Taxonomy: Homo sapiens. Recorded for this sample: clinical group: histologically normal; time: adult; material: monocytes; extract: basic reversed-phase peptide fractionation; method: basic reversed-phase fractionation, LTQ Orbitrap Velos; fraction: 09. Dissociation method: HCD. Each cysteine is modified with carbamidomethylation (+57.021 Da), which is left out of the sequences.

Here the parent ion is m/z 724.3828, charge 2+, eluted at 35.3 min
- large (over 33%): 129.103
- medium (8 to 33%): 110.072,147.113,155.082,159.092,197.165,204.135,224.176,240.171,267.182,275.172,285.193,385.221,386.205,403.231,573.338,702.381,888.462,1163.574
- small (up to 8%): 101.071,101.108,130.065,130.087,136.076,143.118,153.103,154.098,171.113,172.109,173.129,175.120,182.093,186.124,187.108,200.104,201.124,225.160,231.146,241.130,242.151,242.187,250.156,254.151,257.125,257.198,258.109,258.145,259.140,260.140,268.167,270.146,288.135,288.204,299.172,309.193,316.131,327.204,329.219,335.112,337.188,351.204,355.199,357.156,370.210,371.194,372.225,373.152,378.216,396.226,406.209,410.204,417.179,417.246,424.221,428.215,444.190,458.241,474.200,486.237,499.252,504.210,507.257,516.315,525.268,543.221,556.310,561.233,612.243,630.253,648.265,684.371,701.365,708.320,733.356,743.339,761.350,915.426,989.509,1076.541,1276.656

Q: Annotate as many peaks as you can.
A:
147.11 y1 +K
204.14 y2 +G
275.17 y3 +A
403.23 y4 +Q
516.32 y5 +I
573.34 y6 +G
702.38 y7 +E
888.46 y8 +W
989.51 y9 +T
1076.54 y10 +S
1163.57 y11 +S
1276.66 y12 +L
172.11 b1 +(+43.01)-K
285.19 b2 +L
372.23 b3 +S
129.10 y1-18
130.09 y1-17
186.12 y2-18
187.11 y2-17
258.15 y3-17
385.22 y4-18
386.21 y4-17
556.31 y6-17
684.37 y7-18
267.18 b2-18
268.17 b2-17
355.20 b3-17
915.43 b8-17
257.20 a2
143.12 GI-28 internal
171.11 GI internal
173.13 LS-28 internal
200.10 QA internal
201.12 LS internal
242.15 IQ internal
257.13 QAG internal
260.14 TW-28 internal
288.14 TW internal
299.17 GIQ internal
316.13 WE internal
370.21 GIQA internal
373.15 WEG internal
417.18 TWE internal
428.22 EGIQ internal
474.20 TWEG internal
486.24 WEGI internal
504.21 STWE internal
101.07 immonium Q
101.11 immonium K
159.09 immonium W

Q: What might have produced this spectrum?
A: (+43.01)-KLSSTWEGIQAGK
Estimated probability: 0.99

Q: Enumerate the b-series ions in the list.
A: b1, b2 and b3.

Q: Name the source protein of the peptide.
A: Transaldolase (TALDO1, P37837), residues 142 to 154.

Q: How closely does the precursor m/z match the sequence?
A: By calculation the m/z is 724.3806, which means an error of +3.0 ppm.